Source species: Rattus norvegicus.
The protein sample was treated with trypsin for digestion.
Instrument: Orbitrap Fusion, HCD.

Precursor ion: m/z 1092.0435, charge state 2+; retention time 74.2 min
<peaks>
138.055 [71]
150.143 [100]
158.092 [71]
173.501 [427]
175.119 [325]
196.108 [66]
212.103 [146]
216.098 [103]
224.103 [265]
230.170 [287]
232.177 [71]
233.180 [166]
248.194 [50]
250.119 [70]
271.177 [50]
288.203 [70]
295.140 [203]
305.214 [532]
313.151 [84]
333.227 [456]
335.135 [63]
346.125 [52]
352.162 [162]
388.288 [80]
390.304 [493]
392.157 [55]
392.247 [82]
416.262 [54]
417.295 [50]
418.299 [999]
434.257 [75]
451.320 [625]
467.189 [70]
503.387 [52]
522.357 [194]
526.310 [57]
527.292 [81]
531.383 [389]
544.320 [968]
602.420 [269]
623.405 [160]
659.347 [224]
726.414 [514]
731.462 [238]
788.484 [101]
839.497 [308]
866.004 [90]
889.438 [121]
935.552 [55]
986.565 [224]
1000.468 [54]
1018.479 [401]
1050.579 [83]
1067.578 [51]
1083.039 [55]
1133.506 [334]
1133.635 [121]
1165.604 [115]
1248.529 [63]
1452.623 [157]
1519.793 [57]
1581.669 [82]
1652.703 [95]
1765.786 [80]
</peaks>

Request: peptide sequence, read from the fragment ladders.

The 2+ precursor ion, m/z 1092.0435, has neutral mass 2182.072 Da.

y series (read from the C-terminus; start 19.018, water plus a proton):
y1 175.119: +156.101 = R
y2 288.203: +113.084 = L/I
y3 416.262: +128.059 = Q
y4 544.320: +128.058 = Q
y5 659.347: +115.027 = D
y7 889.438: +230.091 = maybe E + T, or M + V; order not shown
y8 1018.479: +129.041 = E
y9 1133.506: +115.027 = D
y10 1248.529: +115.023 = D
y12 1452.623: +204.094 = maybe F + G; order not shown
y13 1581.669: +129.046 = E
y14 1652.703: +71.034 = A
y15 1765.786: +113.083 = L/I
Remaining mass between the last y ion and MH+: 417.29 = L/I with the terminal +304.21

b ions in order from the N-terminus, measured from a proton (1.007):
b1 418.299: +417.292 = L/I with the terminal +304.21
b2 531.383: +113.084 = L/I
b3 602.420: +71.037 = A
b4 731.462: +129.042 = E
b5 788.484: +57.022 = G
b6 935.552: +147.068 = F
b7 1050.579: +115.027 = D
b8 1165.604: +115.025 = D

These singly charged ions give only part of the sequence: (tmtpro)-LLAEGFDDE[gap 230.091]DQQLR. Each L may be isoleucine.

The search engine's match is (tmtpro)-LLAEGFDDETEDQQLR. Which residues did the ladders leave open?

- TE: calculated 230.090, observed 230.091
Whole peptide: calculated 2182.071 Da, measured 2182.072.

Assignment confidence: confident, 99%
Peak annotations:
- y1-NH3, 158.09
- y1, 175.12
- y2-NH3, 271.18
- y2, 288.20
- intact tag, 305.21
- DET internal, 346.13
- a1, 390.30
- y3, 416.26
- b1, 418.30
- a2, 503.39
- y4-H2O, 526.31
- y4-NH3, 527.29
- b2, 531.38
- y4, 544.32
- b3, 602.42
- y5, 659.35
- b4, 731.46
- b5, 788.48
- y7, 889.44
- b6, 935.55
- y8-H2O, 1000.47
- y8, 1018.48
- b7, 1050.58
- p-H2O++, 1083.04
- y9, 1133.51
- b8, 1165.60
- y10, 1248.53
- y12, 1452.62
- y13, 1581.67
- y14, 1652.70
- y15, 1765.79